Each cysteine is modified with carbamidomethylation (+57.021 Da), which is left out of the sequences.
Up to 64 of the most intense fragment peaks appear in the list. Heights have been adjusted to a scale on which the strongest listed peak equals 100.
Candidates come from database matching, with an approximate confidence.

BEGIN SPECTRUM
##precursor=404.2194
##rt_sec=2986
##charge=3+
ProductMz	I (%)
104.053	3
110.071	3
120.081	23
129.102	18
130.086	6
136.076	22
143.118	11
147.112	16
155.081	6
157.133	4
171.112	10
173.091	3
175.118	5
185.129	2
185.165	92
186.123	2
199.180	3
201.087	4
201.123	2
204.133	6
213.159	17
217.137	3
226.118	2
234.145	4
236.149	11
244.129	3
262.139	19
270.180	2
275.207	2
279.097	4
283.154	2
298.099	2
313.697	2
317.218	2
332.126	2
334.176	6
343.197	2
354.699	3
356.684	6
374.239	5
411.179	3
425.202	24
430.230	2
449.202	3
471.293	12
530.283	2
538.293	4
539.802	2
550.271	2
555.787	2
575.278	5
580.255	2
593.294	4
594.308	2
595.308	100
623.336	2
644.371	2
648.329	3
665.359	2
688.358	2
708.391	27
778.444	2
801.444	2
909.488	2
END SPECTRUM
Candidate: ATKEYFPGIGK, 99%
Mods: none; Elemental formula: C57H87N13O16; Monoisotopic mass: 1209.6394 Da; Mass error: -2.5 ppm; Backbone bonds with an ion: 8 of 10; Order taken from the database: A1-T2, K3-E4
Ion assignments: 120.08: imm(F), 129.10: y1-H2O+, 130.09: y1-NH3+, 136.08: imm(Y), 147.11: y1+, 155.08: b2-H2O+, 173.09: b2+, 186.12: y2-H2O+, 204.13: y2+, 236.15: y5++, 317.22: y3+, 374.24: y4+, 430.23: b4+, 471.29: y5+, 575.28: b5-H2O+, 593.29: b5+
Probably co-isolated: VIGIYDK, 2+, precursor 404.23. Ions: 213.16: b2+, 262.14: y2+, 270.18: b3+, 425.20: y3+, 595.31: y5+, 708.39: y6+

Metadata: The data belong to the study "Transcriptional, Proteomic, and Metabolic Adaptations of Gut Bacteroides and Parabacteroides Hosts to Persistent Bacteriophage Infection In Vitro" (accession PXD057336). The protease used was trypsin. Mass spectrometer Orbitrap Exploris 480, fragmentation HCD.